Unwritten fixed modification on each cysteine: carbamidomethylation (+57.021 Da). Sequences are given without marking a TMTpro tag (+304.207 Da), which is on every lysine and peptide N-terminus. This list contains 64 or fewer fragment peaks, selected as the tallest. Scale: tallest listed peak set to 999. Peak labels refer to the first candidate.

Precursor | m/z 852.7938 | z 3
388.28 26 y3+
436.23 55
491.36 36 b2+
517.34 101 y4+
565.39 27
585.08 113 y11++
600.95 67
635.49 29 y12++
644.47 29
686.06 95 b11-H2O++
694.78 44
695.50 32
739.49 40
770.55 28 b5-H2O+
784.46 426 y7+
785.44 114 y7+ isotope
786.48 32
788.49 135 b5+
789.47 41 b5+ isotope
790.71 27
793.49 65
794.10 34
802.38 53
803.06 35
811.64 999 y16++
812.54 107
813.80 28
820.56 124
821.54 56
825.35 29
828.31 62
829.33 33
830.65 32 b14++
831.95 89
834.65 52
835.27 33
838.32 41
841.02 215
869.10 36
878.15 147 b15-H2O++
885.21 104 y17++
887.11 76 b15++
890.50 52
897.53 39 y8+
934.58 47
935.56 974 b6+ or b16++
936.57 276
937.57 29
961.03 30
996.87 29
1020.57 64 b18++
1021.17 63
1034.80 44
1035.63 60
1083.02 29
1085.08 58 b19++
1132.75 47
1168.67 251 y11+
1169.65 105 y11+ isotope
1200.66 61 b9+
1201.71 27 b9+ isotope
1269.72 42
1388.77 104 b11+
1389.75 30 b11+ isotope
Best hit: ADPSLFPPASTPSSLPGLEVNR (fairly high)
Modifications: only the fixed ones | Explained intensity: 66% | Cleavages seen: 10 of 21 | Protein match: Protein transport protein sec16 (Sec16a, A0A8I5ZTA3) | Neutral mass: 2555.360 Da

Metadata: The sample was sourced from Rattus norvegicus. Cleavage enzyme: trypsin. Instrument: Orbitrap Fusion Lumos, CID. Fragment m/z values are accurate only to about 0.5.